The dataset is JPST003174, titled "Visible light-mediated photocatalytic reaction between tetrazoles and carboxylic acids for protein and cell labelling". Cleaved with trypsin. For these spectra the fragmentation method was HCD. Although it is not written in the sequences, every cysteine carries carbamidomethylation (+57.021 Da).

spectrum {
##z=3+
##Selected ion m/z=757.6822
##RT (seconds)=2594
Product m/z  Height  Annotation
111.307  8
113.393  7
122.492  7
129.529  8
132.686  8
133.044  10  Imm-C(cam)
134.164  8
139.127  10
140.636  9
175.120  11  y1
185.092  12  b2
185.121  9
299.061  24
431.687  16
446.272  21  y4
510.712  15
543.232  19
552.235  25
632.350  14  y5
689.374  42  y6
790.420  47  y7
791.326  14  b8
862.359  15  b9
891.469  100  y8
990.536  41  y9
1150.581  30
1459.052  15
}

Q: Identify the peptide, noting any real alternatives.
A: PSASDDFAAGTTCVTTGWGLTR - firm

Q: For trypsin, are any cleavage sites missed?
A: Zero.

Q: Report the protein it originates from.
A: Chymotrypsinogen A (P00766, Bos taurus), residues 124 to 145 (shared; other genes: 1).

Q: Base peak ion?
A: m/z 891.469 corresponds to y8, i.e. the last 8 residues (TTGWGLTR), charge 1+.